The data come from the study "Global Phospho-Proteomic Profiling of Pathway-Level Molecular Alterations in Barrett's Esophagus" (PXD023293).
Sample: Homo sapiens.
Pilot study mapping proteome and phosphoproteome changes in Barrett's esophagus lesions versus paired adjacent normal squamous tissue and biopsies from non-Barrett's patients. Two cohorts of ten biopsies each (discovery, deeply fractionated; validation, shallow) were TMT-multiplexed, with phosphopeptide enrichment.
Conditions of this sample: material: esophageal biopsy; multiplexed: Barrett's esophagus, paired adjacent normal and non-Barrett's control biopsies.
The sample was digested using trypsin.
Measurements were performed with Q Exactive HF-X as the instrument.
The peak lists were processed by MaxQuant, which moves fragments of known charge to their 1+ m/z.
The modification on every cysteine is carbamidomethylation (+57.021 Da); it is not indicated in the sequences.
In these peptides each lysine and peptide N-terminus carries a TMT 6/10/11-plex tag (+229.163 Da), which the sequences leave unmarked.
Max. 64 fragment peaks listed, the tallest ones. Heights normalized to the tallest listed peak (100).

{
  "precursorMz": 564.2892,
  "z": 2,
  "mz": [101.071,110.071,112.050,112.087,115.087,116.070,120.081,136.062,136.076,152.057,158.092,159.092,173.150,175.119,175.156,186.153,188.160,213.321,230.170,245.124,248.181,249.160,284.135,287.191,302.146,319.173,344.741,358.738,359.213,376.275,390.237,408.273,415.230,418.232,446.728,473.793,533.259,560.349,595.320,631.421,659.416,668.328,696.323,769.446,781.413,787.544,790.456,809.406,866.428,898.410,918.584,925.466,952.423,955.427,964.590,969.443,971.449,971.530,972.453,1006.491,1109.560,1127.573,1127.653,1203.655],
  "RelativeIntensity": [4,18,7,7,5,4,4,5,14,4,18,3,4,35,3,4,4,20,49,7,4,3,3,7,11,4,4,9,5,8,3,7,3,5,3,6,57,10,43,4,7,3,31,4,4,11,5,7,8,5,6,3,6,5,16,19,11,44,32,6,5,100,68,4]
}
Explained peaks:
175.119: y1 +R
319.173: y3 +GS
595.320: y5 +YL
287.191: b1 +G
418.232: b2 +M
533.259: b3 +D
696.323: b4 +Y
809.406: b5 +L
866.428: b6 +G
158.092: y1-NH3
245.124: y2-NH3
302.146: y3-NH3
415.230: y4-NH3
390.237: a2
668.328: a4
781.413: a5
1127.573: precursor
112.087: imm(R-NH3)
136.076: imm(Y)
230.170: cleaved tag
Possible sequences:
1. GMDYLGSR	high
Formula: C45[13C]4H79N12[15N]O15S
Monoisotopic mass: 1126.5644 Da
Bond coverage: 7 of 7
From protein: Tyrosine-protein kinase JAK1 (JAK1, P23458)
Protein positions: 990-997
Measured neutral mass: 1126.564 Da
Residues whose order the peaks leave open: none